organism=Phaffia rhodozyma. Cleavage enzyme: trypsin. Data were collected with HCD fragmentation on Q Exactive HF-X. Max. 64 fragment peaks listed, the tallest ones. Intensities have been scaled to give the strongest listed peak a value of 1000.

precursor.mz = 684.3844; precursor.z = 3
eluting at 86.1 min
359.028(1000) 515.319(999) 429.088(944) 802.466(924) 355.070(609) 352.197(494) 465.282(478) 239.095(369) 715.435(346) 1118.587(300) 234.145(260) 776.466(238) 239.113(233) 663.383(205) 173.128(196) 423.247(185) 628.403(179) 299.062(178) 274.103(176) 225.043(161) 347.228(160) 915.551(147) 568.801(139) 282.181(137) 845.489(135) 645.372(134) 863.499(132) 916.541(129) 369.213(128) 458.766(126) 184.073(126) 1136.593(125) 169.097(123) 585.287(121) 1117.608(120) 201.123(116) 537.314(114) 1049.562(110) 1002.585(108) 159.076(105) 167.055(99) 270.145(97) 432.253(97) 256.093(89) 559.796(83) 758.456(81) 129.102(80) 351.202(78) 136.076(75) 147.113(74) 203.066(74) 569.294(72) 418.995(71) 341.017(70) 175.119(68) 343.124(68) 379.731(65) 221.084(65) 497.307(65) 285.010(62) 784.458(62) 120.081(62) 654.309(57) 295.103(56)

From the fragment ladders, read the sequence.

The precursor has m/z 684.3844 and charge 3+, which gives a neutral mass of 2050.131 Da.

y series, reading in from the C-terminus, initial value water plus a proton (19.018):
y1 147.113: +128.095 = K
y2 234.145: +87.032 = S
y3 347.228: +113.083 = L/I
y5 515.319: +168.091 = a gap that could be A + P
y6 628.403: +113.084 = L/I
y7 715.435: +87.032 = S
y8 802.466: +87.031 = S
y9 915.551: +113.085 = L/I
y10 1002.585: +87.034 = S
y11 1117.608: +115.023 = D
Step from the last y ion to MH+: 933.53 = a gap, not read here

b series from the N-terminal end, starting value H+ (1.007):
b2 239.113: +238.106 = a gap that could be H + T
b3 352.197: +113.084 = L/I
b4 465.282: +113.085 = L/I
b6 663.383: +198.101 = a gap that could be P + T
b7 776.466: +113.083 = L/I
b8 863.499: +87.033 = S
b? 1049.562: +186.063 = a gap that could be W, or A + D, or E + G
b? 1136.593: +87.031 = S

Joining the ladders at b 863.499 and y 1117.608: 71.04 = A

Sequence with mass gaps: (238.106 Da)LL(198.101 Da)LSADSLSSL(168.091 Da)LSK. Any L could be I.

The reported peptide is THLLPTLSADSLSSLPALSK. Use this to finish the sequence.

TH accounts for the 238.106 gap (calc. 238.107).
PT accounts for the 198.101 gap (calc. 198.100).
PA accounts for the 168.091 gap (calc. 168.090).
Peptide mass: 2050.131 Da (calculated).

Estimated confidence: firm, 99%
Fragment annotation:
- y5, 515.319
- y8, 802.466
- b3, 352.197
- b4, 465.282
- y7, 715.435
- b11-H2O, 1118.587
- y2, 234.145
- b7, 776.466
- b2, 239.113
- b6, 663.383
- b8-H2O²⁺, 423.247
- y6, 628.403
- int(SAD), 274.103
- y3, 347.228
- y9, 915.551
- b11²⁺, 568.801
- int(LPA), 282.181
- b8-H2O, 845.489
- b6-H2O, 645.372
- b8, 863.499
- int(SLPA), 369.213
- b9-H2O²⁺, 458.766
- b11, 1136.593
- int(PA), 169.097
- int(PTLSAD), 585.287
- y11, 1117.608
- y4-NH3²⁺, 201.123
- b10, 1049.562
- y10, 1002.585
- int(SA), 159.076
- b8²⁺, 432.253
- int(SAD-H2O), 256.093
- b11-H2O²⁺, 559.796
- b7-H2O, 758.456
- y1-H2O, 129.102
- y1, 147.113
- int(DS), 203.066
- b7-H2O²⁺, 379.731
- y5-H2O, 497.307
- y8-H2O, 784.458